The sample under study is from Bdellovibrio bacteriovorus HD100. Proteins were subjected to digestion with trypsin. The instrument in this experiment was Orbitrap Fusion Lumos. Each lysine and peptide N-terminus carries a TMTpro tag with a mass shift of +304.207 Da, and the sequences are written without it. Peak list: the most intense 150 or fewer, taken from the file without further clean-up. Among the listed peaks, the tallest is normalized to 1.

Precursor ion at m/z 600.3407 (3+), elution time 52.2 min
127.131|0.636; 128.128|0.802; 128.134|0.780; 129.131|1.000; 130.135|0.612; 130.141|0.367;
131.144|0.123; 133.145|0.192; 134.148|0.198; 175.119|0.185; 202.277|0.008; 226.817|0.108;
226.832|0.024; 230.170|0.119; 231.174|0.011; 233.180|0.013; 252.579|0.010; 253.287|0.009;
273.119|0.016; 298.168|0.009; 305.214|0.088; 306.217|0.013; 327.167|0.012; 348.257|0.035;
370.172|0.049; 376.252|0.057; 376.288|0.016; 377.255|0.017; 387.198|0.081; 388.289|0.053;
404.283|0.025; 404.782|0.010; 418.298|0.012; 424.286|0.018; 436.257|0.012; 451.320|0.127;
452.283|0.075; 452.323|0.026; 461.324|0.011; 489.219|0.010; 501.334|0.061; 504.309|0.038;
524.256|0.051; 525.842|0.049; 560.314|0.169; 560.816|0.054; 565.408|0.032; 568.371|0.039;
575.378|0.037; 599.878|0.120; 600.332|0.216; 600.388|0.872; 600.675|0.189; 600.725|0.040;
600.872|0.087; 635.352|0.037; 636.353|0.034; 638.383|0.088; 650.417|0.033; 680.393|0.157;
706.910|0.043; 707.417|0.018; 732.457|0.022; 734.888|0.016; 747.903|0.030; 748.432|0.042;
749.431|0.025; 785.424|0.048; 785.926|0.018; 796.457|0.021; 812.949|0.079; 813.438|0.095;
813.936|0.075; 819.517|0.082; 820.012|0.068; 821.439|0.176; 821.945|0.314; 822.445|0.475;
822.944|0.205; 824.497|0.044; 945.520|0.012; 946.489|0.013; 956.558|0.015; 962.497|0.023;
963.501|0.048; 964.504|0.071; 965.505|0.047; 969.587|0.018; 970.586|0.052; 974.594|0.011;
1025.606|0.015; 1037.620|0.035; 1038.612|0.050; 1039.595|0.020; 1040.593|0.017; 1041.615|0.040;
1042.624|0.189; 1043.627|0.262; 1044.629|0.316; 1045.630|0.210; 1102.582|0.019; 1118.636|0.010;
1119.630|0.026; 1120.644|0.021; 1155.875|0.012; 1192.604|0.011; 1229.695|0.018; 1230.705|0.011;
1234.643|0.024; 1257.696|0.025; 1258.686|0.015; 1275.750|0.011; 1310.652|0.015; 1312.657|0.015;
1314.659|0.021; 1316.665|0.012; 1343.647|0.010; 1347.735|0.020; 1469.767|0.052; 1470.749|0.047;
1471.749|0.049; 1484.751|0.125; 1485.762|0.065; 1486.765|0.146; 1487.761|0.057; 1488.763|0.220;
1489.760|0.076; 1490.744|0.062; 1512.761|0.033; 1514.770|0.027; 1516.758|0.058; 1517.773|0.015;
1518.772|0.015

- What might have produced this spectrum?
  FIDYKHPDR
Assignment confidence: confident
Other possibilities: nothing close

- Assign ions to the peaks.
  127.131 [reporter], 128.128 [reporter], 128.134 [reporter], 129.131 [reporter], 130.135 [reporter], 130.141 [reporter], 131.144 [reporter], 133.145 [reporter], 134.148 [reporter], 175.119 [y1], 273.119 [y2-NH3], 305.214 [tag ion], 306.217 [tag ion isotope], 370.172 [y3-NH3], 387.198 [y3], 424.286 [a1], 452.283 [b1], 524.256 [y4], 560.314 [y6++], 560.816 [y6++ isotope], 638.383 [b5++], 680.393 [b3], 706.910 [b6++], 707.417 [b6++ isotope], 812.949 [b8++], 956.558 [y5], 1119.630 [y6], 1234.643 [y7], 1275.750 [b5], 1347.735 [y8]

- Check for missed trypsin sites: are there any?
  Yes, 1: after K5.

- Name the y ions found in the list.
  y1, y3, y4, y5, y6, y7 and y8.